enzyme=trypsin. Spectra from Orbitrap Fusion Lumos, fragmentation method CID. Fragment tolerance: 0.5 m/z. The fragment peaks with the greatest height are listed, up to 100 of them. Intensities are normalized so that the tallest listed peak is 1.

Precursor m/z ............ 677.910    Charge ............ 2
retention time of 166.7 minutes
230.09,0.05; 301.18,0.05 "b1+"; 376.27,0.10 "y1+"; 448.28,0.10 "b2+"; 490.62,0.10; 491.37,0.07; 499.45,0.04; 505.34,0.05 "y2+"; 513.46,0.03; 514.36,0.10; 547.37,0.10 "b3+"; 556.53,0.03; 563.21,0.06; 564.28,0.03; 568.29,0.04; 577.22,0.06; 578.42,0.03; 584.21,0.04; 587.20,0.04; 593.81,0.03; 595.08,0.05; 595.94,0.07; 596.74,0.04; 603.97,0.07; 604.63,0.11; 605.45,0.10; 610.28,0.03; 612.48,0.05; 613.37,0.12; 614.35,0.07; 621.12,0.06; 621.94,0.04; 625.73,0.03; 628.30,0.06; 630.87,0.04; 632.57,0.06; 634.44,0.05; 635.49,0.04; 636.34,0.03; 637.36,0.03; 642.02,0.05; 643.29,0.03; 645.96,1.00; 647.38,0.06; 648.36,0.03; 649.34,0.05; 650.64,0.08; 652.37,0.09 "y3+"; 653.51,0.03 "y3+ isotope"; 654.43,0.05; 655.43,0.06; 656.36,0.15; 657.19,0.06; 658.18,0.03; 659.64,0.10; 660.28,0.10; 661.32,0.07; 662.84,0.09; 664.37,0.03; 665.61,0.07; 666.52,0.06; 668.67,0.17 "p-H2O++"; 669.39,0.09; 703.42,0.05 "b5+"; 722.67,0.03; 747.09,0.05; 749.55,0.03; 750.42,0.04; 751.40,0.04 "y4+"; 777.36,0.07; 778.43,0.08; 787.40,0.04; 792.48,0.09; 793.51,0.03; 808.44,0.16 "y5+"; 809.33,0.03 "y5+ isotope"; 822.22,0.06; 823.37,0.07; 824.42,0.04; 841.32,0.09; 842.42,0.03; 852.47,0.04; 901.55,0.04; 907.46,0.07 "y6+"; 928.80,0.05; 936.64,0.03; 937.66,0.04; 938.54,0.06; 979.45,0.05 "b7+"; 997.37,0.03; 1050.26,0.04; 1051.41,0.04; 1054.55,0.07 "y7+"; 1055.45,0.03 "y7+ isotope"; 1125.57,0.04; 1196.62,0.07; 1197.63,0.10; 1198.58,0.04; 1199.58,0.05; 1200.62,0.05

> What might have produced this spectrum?
[TMT6plex]-AFVGVFEK[TMT6plex]
Estimated confidence: 99%